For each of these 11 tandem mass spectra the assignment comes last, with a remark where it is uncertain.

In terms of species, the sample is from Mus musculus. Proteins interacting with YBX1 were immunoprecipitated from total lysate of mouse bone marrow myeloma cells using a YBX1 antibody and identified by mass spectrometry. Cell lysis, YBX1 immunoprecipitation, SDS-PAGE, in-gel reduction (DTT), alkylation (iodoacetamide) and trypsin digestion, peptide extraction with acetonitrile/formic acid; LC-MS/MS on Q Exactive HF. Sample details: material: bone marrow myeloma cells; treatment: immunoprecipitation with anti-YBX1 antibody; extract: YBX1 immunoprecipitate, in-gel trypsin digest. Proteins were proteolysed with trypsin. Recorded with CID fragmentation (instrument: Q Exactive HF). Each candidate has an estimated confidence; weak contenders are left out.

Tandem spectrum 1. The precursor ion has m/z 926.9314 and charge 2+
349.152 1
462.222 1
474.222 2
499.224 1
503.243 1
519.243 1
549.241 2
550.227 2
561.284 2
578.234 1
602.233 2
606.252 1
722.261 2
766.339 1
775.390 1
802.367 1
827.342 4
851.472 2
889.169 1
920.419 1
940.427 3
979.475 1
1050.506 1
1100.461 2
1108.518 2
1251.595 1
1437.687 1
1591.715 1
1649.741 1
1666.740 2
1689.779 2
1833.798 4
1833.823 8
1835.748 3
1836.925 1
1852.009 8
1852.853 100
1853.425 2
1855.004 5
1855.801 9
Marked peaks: 462.222 y4, 561.284 y5, 775.390 y7, 1251.595 y11, 1437.687 y13, 602.233 b6, 802.367 b8, 1591.715 y15-18, 1852.853 precursor
Best candidate: [Carbamidomethyl]-SVGDGETVEFDVVEGEK (doubtful, 15%) or SVGDGE[Carbamidomethyl]TVEFDVVEGEK (doubtful, 10%) or SVGD[Carbamidomethyl]GETVEFDVVEGEK (doubtful, 10%)

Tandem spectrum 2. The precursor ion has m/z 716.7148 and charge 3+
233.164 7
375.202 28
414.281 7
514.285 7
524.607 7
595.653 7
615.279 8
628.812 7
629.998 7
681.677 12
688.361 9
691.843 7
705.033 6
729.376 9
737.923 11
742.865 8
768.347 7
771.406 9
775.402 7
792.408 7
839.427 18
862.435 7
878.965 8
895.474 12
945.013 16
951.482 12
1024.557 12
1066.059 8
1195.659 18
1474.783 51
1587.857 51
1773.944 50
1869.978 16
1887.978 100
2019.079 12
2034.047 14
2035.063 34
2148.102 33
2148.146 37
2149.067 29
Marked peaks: 1024.557 y9, 688.361 y12^2+, 1474.783 y13, 1587.857 y14, 1773.944 y15, 1887.978 y16, 629.998 y16^3+, 2035.063 y17, 375.202 b3, 729.376 y13-17^2+, 878.965 y15-17^2+, 1869.978 y16-18, 233.164 a2, 2148.146 precursor
Best candidate: LFNWIVDHVNQALH[Carbamidomethyl]SAVK (doubtful, 35%)

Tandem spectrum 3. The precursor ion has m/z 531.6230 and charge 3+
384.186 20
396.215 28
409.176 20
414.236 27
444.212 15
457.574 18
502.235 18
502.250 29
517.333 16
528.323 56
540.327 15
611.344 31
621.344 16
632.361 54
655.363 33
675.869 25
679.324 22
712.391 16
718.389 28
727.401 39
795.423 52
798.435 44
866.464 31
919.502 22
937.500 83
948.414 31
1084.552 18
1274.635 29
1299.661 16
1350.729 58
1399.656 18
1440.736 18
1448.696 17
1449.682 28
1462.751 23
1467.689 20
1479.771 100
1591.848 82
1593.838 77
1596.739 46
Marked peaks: 517.333 y4, 632.361 y5, 795.423 y6, 866.464 y7, 937.500 y8, 611.344 y10^2+, 1350.729 y11, 675.869 y11^2+, 1479.771 y12, 727.401 b6, 798.435 b7, 1462.751 y12-17, 414.236 internal-EK[Carbamidomethyl]V, 444.212 internal-EEK[Carbamidomethyl]
Best candidate: LEEK[Carbamidomethyl]VAAYDKLEK (leaning, 65%)

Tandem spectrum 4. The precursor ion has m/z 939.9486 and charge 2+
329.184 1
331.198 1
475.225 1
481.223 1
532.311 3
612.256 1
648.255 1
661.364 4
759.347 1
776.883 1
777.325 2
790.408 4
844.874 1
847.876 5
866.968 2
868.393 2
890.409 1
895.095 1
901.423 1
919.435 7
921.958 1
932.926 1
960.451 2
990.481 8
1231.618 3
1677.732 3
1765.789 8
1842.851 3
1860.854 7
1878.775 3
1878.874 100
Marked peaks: 532.311 y4, 661.364 y5, 790.408 y6, 919.435 y7, 990.481 y8, 1231.618 y10, 847.876 y14^2+, 1765.789 y15, 648.255 b6, 960.451 b9, 901.423 y7-18, 1677.732 y14-17, 1878.874 precursor, 329.184 internal-SQL
Best candidate: IAEC[Carbamidomethyl]SSQLAEEEEK[Carbamidomethyl]AK (tentative, 40%) or IAEC[Carbamidomethyl]SSQLAEEEE[Carbamidomethyl]KAK (doubtful, 25%)

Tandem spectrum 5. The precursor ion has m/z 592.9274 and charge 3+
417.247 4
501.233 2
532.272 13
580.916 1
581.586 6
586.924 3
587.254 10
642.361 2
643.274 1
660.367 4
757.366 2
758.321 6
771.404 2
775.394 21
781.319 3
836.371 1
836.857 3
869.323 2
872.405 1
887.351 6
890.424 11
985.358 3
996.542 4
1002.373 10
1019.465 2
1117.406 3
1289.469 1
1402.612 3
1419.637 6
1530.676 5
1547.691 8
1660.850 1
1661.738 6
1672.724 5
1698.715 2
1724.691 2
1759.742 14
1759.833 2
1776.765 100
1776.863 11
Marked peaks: 417.247 y3, 532.272 y4, 660.367 y5, 775.394 y6, 890.424 y7, 1019.465 y8, 1419.637 y11, 1547.691 y12, 1661.738 y13, 887.351 b7, 1002.373 b8, 1117.406 b9, 642.361 y5-18, 872.405 y7-18, 501.233 y8-18^2+, 1402.612 y11-17, 1530.676 y12-17, 985.358 b8-17, 586.924 precursor-18^3+, 587.254 precursor-17^3+, 1776.765 precursor
Best candidate: DNQDREEN[Deamidated]DKDLER (confident, 99%)
Molecular formula: C68H109N23O33

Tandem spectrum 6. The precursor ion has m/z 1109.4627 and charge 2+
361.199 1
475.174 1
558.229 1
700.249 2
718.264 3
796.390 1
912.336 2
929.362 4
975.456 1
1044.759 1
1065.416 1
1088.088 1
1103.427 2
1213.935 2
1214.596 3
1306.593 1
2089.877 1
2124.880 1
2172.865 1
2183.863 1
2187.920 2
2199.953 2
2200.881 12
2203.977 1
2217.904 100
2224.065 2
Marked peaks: 361.199 y2, 975.456 y8, 2089.877 y17, 558.229 b5, 718.264 b6, 929.362 b8, 700.249 b6-18, 912.336 b8-17, 1065.416 b10-18, 2217.904 precursor
Best candidate: AGDWQC[Carbamidomethyl]PNPGC[Carbamidomethyl]GN[Ammonia-loss]QNFAWR (doubtful, 10%) or AGDWQC[Carbamidomethyl]PNPGC[Carbamidomethyl]GNQN[Ammonia-loss]FAWR (doubtful, 10%) or AGDWQC[Carbamidomethyl]PNPGC[Carbamidomethyl]GNQ[Ammonia-loss]NFAWR (doubtful, 10%)

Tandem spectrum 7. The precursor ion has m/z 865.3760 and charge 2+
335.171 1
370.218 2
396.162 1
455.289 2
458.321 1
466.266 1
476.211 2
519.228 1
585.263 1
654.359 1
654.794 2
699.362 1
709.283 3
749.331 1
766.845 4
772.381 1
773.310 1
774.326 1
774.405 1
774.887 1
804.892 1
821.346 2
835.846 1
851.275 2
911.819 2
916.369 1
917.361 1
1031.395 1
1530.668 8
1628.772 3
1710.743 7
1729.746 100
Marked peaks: 476.211 y4, 916.369 y7, 1031.395 y8, 709.283 y12^2+, 1530.668 y13, 699.362 b7, 821.346 y14-17^2+, 466.266 b5-17, 1729.746 precursor
Best candidate: AQLGISEDHC[Propionamide]EGEDR (tentative, 40%)

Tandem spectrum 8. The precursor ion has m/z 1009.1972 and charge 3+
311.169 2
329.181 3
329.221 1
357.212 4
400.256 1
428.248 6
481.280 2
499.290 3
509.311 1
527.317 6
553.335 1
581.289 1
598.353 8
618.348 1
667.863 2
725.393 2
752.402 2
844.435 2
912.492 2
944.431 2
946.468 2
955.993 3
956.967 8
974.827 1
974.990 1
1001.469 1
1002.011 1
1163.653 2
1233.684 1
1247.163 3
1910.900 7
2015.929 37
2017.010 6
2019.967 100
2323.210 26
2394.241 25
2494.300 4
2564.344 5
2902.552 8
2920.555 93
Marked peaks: 357.212 b4, 428.248 b5, 527.317 b6, 598.353 b7, 844.435 b18^2+, 509.311 b6-18, 400.256 a5
Best candidate: VSAVAVAPTSVHSSVGHTPIATVPAM[Carbamidomethyl]PQEK (doubtful, 10%) or VSAVAVAPTSVHSSVGHTPIATVPAMPQE[Carbamidomethyl]K (doubtful, 10%)

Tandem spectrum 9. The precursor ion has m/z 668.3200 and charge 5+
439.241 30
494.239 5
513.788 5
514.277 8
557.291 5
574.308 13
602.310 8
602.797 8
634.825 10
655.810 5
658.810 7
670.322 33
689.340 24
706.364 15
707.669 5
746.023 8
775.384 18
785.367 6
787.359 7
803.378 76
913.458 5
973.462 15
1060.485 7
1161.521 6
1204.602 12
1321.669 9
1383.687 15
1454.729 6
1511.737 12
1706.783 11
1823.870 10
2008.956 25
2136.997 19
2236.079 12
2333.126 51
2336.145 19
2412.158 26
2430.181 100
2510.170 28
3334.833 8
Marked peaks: 513.788 y10^2+, 634.825 y12^2+, 1383.687 y13, 1454.729 y14, 439.241 b3, 602.310 b4, 689.340 b5, 803.378 b6, 785.367 b6-18, 775.384 a6
Best candidate: [Carbamidomethyl]-RPQYSNPPVQGEVMENADNQGAGEQGRPVR (tentative, 40%)

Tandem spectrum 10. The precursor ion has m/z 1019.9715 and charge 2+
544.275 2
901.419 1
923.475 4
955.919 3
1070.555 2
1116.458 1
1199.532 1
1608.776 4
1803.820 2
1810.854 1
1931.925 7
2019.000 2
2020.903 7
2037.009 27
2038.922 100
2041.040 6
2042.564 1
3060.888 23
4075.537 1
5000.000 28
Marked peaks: 923.475 y7, 1070.555 y8, 1608.776 y13, 1810.854 y15, 1116.458 b11, 2038.922 precursor
Best candidate: GGNSN[Deamidated]GALC[Carbamidomethyl]HFPFLYNNR (tentative, 55%)

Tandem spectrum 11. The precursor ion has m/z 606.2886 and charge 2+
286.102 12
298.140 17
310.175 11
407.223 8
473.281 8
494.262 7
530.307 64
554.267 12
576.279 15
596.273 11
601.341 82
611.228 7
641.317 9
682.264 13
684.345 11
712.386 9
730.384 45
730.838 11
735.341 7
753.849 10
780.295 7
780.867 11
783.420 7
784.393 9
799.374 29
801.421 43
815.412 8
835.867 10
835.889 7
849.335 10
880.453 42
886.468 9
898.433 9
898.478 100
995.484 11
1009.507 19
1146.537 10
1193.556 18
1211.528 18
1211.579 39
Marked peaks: 473.281 y4, 530.307 y5, 601.341 y6, 730.384 y7, 801.421 y8, 898.478 y9, 1009.507 y10, 611.228 b6, 682.264 b7, 712.386 y7-18, 783.420 y8-18, 784.393 y8-17, 880.453 y9-18, 286.102 a3, 298.140 internal-PAE
Best candidate: DSE[Dehydrated]PAEAGGIQR (tentative, 45%) or DS[Dehydrated]EPAEAGGIQR (doubtful, 20%) or D[Dehydrated]SEPAEAGGIQR (doubtful, 20%)